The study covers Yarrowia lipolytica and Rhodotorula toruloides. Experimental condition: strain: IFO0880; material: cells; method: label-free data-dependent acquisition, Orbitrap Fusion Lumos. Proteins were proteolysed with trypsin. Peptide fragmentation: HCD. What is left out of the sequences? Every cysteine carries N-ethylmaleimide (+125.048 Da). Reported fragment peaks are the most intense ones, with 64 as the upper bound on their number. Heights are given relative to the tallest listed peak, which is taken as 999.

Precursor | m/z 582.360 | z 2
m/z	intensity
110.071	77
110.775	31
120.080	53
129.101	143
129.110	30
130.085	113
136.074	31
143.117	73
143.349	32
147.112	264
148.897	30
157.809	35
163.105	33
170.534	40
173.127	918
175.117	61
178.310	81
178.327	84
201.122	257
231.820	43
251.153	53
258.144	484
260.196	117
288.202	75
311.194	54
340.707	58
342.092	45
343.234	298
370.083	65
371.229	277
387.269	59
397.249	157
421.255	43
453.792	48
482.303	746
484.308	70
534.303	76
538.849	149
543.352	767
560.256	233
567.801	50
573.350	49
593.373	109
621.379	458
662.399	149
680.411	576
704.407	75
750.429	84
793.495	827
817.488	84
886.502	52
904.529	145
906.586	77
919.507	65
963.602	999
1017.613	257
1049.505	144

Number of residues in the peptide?
The peptide is 11 residues long.

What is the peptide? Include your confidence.
1. SLGILHPSVLK, probability 0.99

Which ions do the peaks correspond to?
y1 at 147.11; y2 at 260.20; y5 at 543.35; y6 at 680.41; y6++ at 340.71; y7 at 793.50; y7++ at 397.25; y8 at 906.59; y8++ at 453.79; y9 at 963.60; y9++ at 482.30; y10++ at 538.85; b2 at 201.12; b3 at 258.14; b4 at 371.23; b5 at 484.31; b6 at 621.38; b6++ at 311.19; b9 at 904.53; b10 at 1017.61; y1-H2O at 129.10; y1-NH3 at 130.09; y6-H2O at 662.40; b9-H2O at 886.50; a2 at 173.13; a4 at 343.23; parent-H2O++ at 573.35; internal-LH at 251.15; internal-GILH at 421.26; immonium H at 110.07